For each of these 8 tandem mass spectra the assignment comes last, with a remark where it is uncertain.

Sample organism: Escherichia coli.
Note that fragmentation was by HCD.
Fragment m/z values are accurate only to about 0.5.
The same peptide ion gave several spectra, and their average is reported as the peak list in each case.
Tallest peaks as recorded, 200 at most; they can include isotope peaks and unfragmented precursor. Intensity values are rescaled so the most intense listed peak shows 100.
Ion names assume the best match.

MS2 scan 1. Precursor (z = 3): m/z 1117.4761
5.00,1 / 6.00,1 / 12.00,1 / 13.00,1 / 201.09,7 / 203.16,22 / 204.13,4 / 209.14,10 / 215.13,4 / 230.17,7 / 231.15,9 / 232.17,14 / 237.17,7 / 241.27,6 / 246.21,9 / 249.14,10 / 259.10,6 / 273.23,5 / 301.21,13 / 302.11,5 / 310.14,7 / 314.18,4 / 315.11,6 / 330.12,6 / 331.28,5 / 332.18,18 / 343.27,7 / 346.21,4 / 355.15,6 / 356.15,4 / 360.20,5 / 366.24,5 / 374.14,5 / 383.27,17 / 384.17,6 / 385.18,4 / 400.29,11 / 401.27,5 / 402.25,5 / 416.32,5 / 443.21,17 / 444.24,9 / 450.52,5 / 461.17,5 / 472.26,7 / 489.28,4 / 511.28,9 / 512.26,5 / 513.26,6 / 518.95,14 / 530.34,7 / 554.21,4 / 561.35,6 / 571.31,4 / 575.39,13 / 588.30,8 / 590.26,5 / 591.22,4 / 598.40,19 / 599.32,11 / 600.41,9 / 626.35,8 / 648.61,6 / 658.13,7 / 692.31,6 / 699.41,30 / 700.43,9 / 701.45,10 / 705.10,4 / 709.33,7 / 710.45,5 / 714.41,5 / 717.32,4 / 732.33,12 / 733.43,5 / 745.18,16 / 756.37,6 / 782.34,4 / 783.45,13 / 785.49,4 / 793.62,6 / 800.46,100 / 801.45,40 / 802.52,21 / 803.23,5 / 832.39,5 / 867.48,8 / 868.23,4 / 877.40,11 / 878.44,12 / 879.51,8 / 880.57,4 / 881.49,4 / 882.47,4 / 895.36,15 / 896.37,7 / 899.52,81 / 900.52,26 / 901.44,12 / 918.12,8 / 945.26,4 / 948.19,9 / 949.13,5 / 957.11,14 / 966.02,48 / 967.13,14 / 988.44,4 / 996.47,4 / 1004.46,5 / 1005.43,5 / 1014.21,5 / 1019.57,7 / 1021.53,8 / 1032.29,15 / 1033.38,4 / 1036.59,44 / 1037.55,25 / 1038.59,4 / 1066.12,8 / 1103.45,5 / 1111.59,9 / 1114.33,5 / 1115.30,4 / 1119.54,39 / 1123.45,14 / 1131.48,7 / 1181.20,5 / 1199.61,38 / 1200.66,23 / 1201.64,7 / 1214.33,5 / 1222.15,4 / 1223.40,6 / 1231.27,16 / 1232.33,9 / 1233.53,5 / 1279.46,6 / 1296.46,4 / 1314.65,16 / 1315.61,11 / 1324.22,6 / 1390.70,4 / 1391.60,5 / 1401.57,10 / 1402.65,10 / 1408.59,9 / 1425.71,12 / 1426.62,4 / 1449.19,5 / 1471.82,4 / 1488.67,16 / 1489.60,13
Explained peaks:
246.21  y2
383.27  y3
511.28  y4
598.40  y5
699.41  y6
800.46  y7
899.52  y8
1036.59  y9
518.95  y9++
1199.61  y10
1314.65  y11
1401.57  y12
701.45  y12++
1488.67  y13
745.18  y13++
966.02  y17++
1066.12  y19++
1123.45  y20++
1181.20  y21++
203.16  b2
332.18  b3
461.17  b4
231.15  b4++
575.39  b5
366.24  y3-NH3
783.45  y7-NH3
881.49  y8-H2O
957.11  y17-H2O++
1021.53  y18-H2O++
314.18  b3-H2O
443.21  b4-H2O
1111.59  precursor-H2O+++
384.17  y3 isotope
700.43  y6 isotope
801.45  y7 isotope
900.52  y8 isotope
1037.55  y9 isotope
1200.66  y10 isotope
1315.61  y11 isotope
1489.60  y13 isotope
Sequence: MAEENKWTDN(+0.98)AEPTEDSSDYHVTTSQHAR - 90% or MAEEN(+0.98)KWTDNAEPTEDSSDYHVTTSQHAR - 5%
Explained intensity: 51%
Bonds covered: 20 of 28
Protein: Translation initiation factor IF-2 (infB, P0A705)

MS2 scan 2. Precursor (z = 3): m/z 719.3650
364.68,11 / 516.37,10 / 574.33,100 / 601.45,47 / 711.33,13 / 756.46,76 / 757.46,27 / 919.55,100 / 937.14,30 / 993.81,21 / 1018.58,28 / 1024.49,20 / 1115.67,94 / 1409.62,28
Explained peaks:
756.46  y7
919.55  y8
1018.58  y9
1115.67  y10
574.33  b5
364.68  b7++
711.33  b7-NH3
1024.49  b10-NH3
757.46  y7 isotope
Sequence: MAQENPGVDVPVYGVPINTR - 75% or MAQENPGVN(+0.98)VPVYGVPINTR - 10% or MAQEN(+0.98)PGVNVPVYGVPINTR - 5%

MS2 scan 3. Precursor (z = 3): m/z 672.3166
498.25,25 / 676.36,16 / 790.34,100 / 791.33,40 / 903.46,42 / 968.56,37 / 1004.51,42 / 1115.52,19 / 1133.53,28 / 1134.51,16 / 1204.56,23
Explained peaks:
790.34  y6
903.46  y7
1004.51  y8
1133.53  y9
1204.56  y10
1115.52  y9-H2O
791.33  y6 isotope
1134.51  y9 isotope
Sequence: FSSAFSALAETLDNQEER - 90%
Explained intensity: 80%
Bonds covered: 5 of 17
Protein: Chain length determinant protein (wzzB, P76372)

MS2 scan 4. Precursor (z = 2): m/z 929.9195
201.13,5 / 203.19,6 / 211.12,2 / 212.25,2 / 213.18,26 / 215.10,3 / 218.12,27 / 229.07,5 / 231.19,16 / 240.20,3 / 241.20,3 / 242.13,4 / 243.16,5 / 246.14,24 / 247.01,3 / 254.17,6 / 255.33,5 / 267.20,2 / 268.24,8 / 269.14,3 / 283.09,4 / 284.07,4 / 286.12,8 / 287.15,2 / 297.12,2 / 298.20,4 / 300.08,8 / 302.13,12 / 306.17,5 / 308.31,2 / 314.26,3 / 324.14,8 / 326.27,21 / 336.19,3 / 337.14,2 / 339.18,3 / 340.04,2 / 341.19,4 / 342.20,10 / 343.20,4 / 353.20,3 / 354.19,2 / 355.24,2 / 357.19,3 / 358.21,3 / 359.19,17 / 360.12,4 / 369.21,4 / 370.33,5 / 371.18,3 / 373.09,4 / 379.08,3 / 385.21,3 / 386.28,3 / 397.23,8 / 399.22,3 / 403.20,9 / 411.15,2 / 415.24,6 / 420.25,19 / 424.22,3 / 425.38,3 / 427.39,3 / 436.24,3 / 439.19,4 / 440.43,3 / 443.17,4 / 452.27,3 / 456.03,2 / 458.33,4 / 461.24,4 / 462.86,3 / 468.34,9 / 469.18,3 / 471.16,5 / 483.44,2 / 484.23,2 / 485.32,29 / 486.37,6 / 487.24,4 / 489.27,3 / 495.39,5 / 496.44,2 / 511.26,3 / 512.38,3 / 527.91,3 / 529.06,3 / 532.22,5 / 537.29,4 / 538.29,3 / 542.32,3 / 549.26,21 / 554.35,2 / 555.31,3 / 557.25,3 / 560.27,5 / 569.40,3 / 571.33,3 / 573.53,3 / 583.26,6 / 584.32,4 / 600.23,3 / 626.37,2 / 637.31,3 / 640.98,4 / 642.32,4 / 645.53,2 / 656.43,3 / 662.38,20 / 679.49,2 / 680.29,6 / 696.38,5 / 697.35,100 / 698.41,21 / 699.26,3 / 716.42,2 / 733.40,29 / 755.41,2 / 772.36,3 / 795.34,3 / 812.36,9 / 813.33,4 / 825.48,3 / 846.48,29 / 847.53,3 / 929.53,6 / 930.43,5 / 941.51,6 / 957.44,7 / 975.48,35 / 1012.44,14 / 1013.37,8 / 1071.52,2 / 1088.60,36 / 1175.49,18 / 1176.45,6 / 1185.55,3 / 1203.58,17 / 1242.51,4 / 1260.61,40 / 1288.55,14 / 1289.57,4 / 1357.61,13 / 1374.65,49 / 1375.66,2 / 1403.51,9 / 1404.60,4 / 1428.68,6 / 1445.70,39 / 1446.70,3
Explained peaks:
485.32  y3
600.23  y4
697.35  y5
812.36  y6
941.51  y7
1012.44  y8
1175.49  y9
1288.55  y10
1403.51  y11
246.14  b2
359.19  b3
571.33  b5
1374.65  b12
468.34  y3-NH3
583.26  y4-NH3
680.29  y5-NH3
795.34  y6-NH3
229.07  b2-NH3
341.19  b3-H2O
342.20  b3-NH3
439.19  b4-NH3
1242.51  b11-NH3
1357.61  b12-NH3
218.12  a2
656.43  a6
360.12  b3 isotope
469.18  y3-NH3 isotope
486.37  y3 isotope
698.41  y5 isotope
813.33  y6 isotope
1013.37  y8 isotope
1176.45  y9 isotope
1289.57  y10 isotope
1375.66  b12 isotope
1404.60  y11 isotope
Sequence: NMLPDLYAEDPDFYR - 99%
Explained intensity: 38%
Bonds covered: 11 of 14
Protein: Constitutive lysine decarboxylase (ldcC, P52095)

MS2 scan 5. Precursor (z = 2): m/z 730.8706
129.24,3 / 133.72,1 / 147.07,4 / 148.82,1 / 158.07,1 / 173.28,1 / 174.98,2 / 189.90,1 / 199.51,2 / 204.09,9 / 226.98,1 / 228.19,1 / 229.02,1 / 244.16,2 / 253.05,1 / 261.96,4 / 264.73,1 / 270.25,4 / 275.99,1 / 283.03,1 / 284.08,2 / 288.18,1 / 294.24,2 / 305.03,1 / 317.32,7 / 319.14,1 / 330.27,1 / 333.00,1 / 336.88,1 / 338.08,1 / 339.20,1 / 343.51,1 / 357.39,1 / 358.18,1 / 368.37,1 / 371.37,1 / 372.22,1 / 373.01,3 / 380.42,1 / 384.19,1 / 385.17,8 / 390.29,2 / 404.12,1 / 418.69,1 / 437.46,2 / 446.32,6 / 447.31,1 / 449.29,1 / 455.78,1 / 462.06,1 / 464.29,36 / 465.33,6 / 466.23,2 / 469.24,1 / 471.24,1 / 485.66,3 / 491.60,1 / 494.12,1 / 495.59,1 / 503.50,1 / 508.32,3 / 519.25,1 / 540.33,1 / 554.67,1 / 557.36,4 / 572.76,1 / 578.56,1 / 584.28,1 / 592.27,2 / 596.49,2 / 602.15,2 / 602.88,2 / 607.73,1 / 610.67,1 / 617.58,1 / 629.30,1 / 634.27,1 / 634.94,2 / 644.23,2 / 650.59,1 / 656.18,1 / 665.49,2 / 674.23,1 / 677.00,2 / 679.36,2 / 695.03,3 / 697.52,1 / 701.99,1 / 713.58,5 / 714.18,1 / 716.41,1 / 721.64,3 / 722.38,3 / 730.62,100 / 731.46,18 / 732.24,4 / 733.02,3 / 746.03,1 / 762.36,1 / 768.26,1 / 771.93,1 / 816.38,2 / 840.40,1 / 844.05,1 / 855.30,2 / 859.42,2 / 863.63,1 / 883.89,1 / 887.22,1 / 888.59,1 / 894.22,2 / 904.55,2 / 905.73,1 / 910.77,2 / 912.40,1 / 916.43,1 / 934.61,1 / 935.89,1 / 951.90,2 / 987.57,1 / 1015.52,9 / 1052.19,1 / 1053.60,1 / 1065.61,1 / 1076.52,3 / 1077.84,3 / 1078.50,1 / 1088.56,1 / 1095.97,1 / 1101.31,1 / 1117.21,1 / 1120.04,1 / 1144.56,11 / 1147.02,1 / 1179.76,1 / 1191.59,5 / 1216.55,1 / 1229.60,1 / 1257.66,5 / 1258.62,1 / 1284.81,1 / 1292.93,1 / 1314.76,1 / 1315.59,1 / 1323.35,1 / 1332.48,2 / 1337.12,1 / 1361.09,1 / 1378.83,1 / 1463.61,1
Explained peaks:
147.07  y1
204.09  y2
317.32  y3
446.32  y4
716.41  y7
904.55  y9
1076.52  y11
1191.59  y12
270.25  b2
385.17  b3
557.36  b5
859.42  b8
916.43  b9
1015.52  b10
508.32  b10++
1144.56  b11
1257.66  b12
1314.76  b13
540.33  b5-NH3
987.57  a10
447.31  y4 isotope
905.73  y9 isotope
1258.62  b12 isotope
1315.59  b13 isotope
Sequence: LRN(+0.98)GDTSNGVELGK - 99%
Explained intensity: 22%
Bonds covered: 10 of 13
Protein: ATP-dependent Clp protease ATP-binding subunit ClpX (clpX, P0A6H1)

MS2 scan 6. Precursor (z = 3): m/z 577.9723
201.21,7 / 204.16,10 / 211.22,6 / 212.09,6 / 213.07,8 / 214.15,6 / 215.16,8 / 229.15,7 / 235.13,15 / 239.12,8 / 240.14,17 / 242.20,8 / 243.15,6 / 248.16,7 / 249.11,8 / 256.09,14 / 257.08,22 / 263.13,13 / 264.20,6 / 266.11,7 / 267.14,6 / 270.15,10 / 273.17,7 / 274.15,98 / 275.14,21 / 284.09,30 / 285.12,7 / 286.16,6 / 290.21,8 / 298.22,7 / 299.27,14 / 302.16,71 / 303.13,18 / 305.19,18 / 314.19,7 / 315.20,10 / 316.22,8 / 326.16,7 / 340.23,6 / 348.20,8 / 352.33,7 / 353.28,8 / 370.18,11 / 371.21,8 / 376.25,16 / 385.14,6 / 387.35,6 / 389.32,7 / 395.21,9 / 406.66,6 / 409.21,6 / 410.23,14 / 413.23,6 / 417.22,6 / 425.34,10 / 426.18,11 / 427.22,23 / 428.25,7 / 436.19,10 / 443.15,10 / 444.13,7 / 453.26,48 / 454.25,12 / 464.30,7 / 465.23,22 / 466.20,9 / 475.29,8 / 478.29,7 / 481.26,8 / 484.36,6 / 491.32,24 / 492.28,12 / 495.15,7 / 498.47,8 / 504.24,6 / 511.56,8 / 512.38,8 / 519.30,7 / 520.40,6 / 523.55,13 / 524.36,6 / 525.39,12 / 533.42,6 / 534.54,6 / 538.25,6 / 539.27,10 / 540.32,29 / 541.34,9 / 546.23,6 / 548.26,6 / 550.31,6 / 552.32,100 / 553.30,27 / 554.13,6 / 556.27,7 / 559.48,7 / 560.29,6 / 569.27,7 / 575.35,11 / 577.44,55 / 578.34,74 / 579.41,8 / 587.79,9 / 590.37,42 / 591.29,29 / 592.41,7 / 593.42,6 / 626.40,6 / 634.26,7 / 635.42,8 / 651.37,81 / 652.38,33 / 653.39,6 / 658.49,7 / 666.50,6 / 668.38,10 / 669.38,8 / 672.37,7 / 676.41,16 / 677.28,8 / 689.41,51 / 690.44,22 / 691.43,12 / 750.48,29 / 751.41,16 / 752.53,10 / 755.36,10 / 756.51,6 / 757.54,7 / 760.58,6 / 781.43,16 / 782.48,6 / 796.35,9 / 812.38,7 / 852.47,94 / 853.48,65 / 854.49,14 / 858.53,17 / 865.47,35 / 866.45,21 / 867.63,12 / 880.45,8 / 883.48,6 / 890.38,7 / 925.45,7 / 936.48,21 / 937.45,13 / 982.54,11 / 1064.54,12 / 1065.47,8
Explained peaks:
290.21  y2
453.26  y3
552.32  y4
651.37  y5
750.48  y6
865.47  y7
936.48  y8
1064.54  y9
781.43  y13++
299.27  b3
427.22  b4
540.32  b5
668.38  b6
796.35  b7
982.54  b9
436.19  y3-NH3
409.21  b4-H2O
410.23  b4-NH3
428.25  b4 isotope
454.25  y3 isotope
553.30  y4 isotope
652.38  y5 isotope
751.41  y6 isotope
866.45  y7 isotope
937.45  y8 isotope
1065.47  y9 isotope
Sequence: GLQQIQQADVVVYDR - 99%
Explained intensity: 27%
Bonds covered: 12 of 14
Protein: Siroheme synthase (cysG, P0AEA8)

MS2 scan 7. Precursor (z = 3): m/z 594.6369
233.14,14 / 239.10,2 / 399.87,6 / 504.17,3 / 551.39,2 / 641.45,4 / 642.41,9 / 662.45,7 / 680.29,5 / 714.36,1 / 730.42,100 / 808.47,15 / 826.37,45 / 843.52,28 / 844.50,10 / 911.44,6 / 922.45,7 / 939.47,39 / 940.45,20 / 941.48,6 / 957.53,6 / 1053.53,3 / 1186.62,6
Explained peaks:
730.42  y6
843.52  y7
939.47  b8
641.45  y5-H2O
642.41  y5-NH3
680.29  b6-H2O
808.47  b7-H2O
922.45  b8-NH3
233.14  a2
826.37  b7 or y14++
844.50  y7 isotope
940.45  b8 isotope
Sequence: MEQAHTQLIAQLNER - 60% or other - 40%

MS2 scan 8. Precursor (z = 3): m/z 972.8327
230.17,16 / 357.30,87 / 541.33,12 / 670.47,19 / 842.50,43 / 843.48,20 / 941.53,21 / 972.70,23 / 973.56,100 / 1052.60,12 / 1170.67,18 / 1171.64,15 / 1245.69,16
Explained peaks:
357.30  y3
541.33  y5
670.47  y6
842.50  y8
941.53  y9
1170.67  y11
1245.69  b11
1052.60  y10-NH3
843.48  y8 isotope
1171.64  y11 isotope
Sequence: LDANLKDFEAQLASTETQVGN(+0.98)ELAPLK - 90%
Explained intensity: 66%
Bonds covered: 7 of 26
Protein: High-affinity zinc uptake system protein ZnuA (znuA, P39172)